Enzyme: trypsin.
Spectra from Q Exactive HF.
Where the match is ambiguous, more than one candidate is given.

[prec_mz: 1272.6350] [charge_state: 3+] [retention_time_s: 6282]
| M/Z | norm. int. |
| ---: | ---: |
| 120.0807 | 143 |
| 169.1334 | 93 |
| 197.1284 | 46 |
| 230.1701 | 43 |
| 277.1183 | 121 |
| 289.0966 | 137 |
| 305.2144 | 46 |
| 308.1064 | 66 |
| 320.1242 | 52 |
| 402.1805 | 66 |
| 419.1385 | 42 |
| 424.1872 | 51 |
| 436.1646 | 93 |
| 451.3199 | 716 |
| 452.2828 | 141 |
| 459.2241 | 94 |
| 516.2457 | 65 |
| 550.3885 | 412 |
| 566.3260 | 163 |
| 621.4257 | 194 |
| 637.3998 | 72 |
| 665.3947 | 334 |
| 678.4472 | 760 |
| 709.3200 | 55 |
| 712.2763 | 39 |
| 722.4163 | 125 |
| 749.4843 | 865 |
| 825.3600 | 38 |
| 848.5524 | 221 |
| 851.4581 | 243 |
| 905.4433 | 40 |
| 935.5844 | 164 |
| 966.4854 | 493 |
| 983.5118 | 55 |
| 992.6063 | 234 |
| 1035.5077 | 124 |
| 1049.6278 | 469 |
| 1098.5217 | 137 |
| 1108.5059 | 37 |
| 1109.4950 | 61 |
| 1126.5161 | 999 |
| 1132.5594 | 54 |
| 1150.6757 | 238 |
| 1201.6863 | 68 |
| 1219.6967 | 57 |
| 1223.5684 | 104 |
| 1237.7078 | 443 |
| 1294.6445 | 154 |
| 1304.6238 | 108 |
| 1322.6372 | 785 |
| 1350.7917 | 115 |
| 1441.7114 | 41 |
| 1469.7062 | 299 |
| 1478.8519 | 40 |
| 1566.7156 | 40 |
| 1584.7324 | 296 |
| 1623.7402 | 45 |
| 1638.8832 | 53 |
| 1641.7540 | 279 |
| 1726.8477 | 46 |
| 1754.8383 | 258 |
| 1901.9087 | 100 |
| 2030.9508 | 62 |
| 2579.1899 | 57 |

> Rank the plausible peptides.
[TMTpro]-FNVGEDC[Carbamidomethyl]PVFDGLFEFC[Carbamidomethyl]QLSTGGSVAGAVK[TMTpro]
Match confidence: almost certain

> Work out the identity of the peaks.
y1 = 451.3199, y2 = 550.3885, y3 = 621.4257, y4 = 678.4472, y5 = 749.4843, y6 = 848.5524, y7 = 935.5844, y8 = 992.6063, y9 = 1049.6278, y10 = 1150.6757, y11 = 1237.7078, y12 = 1350.7917, y13 = 1478.8519, y14 = 1638.8832, b1 = 452.2828, b2 = 566.3260, b3 = 665.3947, b4 = 722.4163, b5 = 851.4581, b6 = 966.4854, b7 = 1126.5161, b8 = 1223.5684, b9 = 1322.6372, b10 = 1469.7062, b11 = 1584.7324, b12 = 1641.7540, b13 = 1754.8383, b14 = 1901.9087, b15 = 2030.9508, b19 = 2579.1899, y11-H2O = 1219.6967, b7-H2O = 1108.5059, b7-NH3 = 1109.4950, b9-H2O = 1304.6238, b11-H2O = 1566.7156, b12-H2O = 1623.7402, a3 = 637.3998, a7 = 1098.5217, a9 = 1294.6445, a10 = 1441.7114, a13 = 1726.8477, internal PV-CO = 169.1334, internal PV = 197.1284, internal FE = 277.1183, internal C[Carbamidomethyl]Q = 289.0966, internal FC[Carbamidomethyl] = 308.1064, internal FDG = 320.1242, internal C[Carbamidomethyl]QL = 402.1805, internal FEF = 424.1872, internal FC[Carbamidomethyl]Q = 436.1646, internal PVFD = 459.2241, internal PVFDG = 516.2457, imm. F = 120.0807, whole tag = 305.2144

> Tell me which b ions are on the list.
b1, b2, b3, b4, b5, b6, b7, b8, b9, b10, b11, b12, b13, b14, b15 and b19.

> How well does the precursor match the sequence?
The calculated m/z comes out at 1272.6350, for an error of 0.0 ppm.